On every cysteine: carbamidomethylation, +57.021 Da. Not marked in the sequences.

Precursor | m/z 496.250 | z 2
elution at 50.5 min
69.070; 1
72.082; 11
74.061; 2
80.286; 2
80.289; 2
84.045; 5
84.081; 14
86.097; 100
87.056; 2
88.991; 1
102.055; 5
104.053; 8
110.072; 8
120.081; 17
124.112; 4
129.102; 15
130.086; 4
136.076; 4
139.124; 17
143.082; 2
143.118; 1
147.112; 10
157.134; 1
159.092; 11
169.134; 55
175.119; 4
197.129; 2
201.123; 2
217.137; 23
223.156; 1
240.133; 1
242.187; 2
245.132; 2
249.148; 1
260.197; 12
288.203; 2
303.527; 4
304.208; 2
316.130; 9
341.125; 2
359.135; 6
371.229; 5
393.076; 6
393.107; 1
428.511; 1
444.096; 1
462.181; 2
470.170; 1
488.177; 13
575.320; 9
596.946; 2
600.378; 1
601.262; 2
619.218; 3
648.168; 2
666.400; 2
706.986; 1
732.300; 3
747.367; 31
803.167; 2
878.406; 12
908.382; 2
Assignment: LMGDWEIK
Confidence: almost certain, 99%
Modifications: none
Formula: C45H70N10O13S
Monoisotopic mass: 990.4845 Da
Backbone bonds with an ion: 5 of 7
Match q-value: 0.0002
Protein match: Putative synapsin (A0A3Q0KL50)
Protein positions: 196-203
Protein's organism: Schistosoma mansoni
Observed mass: 990.485 Da
Residues the ladder does not order: G3-D4, W5-E6
Peak annotations: 147.112 is y1, 260.197 is y2, 575.320 is y4, 747.367 is y6, 878.406 is y7, 245.132 is b2, 732.300 is b6, 129.102 is y1-18, 130.086 is y1-17, 242.187 is y2-18, 371.229 is y3-18, 217.137 is a2, 316.130 is internal WE, 359.135 is internal GDW, 488.177 is internal GDWE, 84.045 is immonium E-18, 84.081 is immonium K-17, 86.097 is immonium L/I, 102.055 is immonium E, 104.053 is immonium M, 159.092 is immonium W

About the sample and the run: Biological source: Schistosoma mansoni. Adult worms perfused from mice at 45 days, fixed in RNAlater, microdissected; sonicated, RapiGest denaturation, reduction/alkylation, trypsin digestion; nano-LC-MS/MS DDA on Q Exactive HF, Orbitrap Fusion (CID/HCD) or Q Exactive (geLC). Sample details: material: esophageal fragment; time: adult, 45 days after mouse infection. For digestion, trypsin was used.